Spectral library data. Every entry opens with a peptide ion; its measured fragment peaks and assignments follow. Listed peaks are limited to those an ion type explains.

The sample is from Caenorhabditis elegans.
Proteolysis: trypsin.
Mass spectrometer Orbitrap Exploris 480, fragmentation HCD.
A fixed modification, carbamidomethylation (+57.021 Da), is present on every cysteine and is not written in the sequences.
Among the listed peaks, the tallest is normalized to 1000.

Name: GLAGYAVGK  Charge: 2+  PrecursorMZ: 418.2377
129.102   305 = y1-H2O
130.085   44 = y1-NH3
136.075   135 = immonium Y
143.117   1000 = a2
147.112   87 = y1
171.112   316 = b2
186.123   38 = y2-H2O
204.133   259 = y2
292.127   135 = AGY internal
303.201   114 = y3
374.238   81 = y4
434.236   78 = a5
462.234   23 = b5
537.298   35 = y5
594.324   193 = y6
665.358   379 = y7
Match confidence: firm

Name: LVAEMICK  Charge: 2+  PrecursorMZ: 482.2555
129.101   149 = y1-H2O
130.086   48 = y1-NH3
147.112   100 = y1
185.164   1000 = a2
213.158   266 = b2
284.195   22 = b3
289.131   43 = y2-H2O
290.116   31 = y2-NH3
300.154   18 = VAE internal
307.142   370 = y2
332.125   109 = AEM internal
420.224   128 = y3
431.194   28 = VAEM internal
445.210   67 = AEMI internal
551.264   119 = y4
662.296   23 = y5-H2O
680.306   78 = y5
751.343   747 = y6
850.409   125 = y7
Match confidence: firm

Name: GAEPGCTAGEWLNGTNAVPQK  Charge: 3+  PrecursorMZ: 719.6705
129.065   249 = b2
129.101   396 = y1-H2O
130.085   53 = y1-NH3
147.111   103 = y1
159.090   298 = immonium W
230.113   36 = a3
257.157   42 = y2-H2O
258.106   94 = b3
258.141   114 = y2-NH3
315.108   36 = PGC internal
354.209   49 = y3-H2O
372.222   1000 = y3
399.217   46 = y8-NH3(2+)
471.284   90 = y4
656.363   83 = y6
673.254   146 = b7
713.983   117 = prec-NH3(3+)
814.430   115 = y8
911.437   66 = y9-NH3
928.475   222 = y9
930.345   90 = b10
950.451   38 = y18(2+)
950.949   49 = y18(2+) isotope
1024.536   44 = y10-NH3
1116.437   62 = b11
1229.502   41 = b12
Match confidence: firm

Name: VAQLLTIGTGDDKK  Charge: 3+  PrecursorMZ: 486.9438
129.102   131 = y1-H2O
130.085   42 = y1-NH3
143.117   1000 = a2
147.112   76 = y1
171.112   587 = b2
244.129   19 = y4-H2O(2+)
275.206   54 = y2
299.170   64 = b3
313.185   50 = AQL internal
355.231   17 = QLL internal
390.232   29 = y3
412.253   30 = b4
426.266   18 = AQLL internal
467.744   18 = y9(2+)
562.283   26 = y5
608.377   23 = b6-H2O
635.849   17 = y12-H2O(2+)
636.348   43 = y12-NH3(2+)
644.851   17 = y12(2+)
645.354   19 = y12(2+) isotope
663.331   36 = y6
702.332   17 = y7-H2O
720.347   220 = y7
833.434   58 = y8
934.472   96 = y9
1047.564   63 = y10
Match confidence: firm

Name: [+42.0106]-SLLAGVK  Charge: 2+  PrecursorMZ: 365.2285
129.102   274 = y1-H2O
130.049   141 = b1
130.085   168 = y1-NH3
147.112   348 = y1
225.123   427 = b2-H2O
242.147   165 = LAG internal
243.132   98 = b2
300.707   117 = y6(2+)
303.202   328 = y3
374.237   875 = y4
487.322   1000 = y5
600.409   298 = y6
Match confidence: firm

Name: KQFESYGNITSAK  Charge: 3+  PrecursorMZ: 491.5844
120.080   132 = b2-H2O(2+)
129.102   197 = y1-H2O
130.086   76 = y1-NH3
136.075   1000 = immonium Y
147.112   177 = y1
172.070   50 = GN internal
187.143   53 = IT-CO internal
200.138   61 = y2-H2O
215.138   181 = IT internal
218.149   143 = y2
239.150   46 = b2-H2O
240.134   86 = b2-NH3
257.159   39 = b2
305.182   120 = y3
404.227   48 = b3
406.228   286 = y4
519.312   131 = y5
533.268   78 = b4
602.292   128 = b5-H2O
620.299   189 = b5
633.353   115 = y6
673.344   109 = y7-NH3
690.380   210 = y7
836.421   41 = y8-NH3
954.434   59 = b8
Match confidence: firm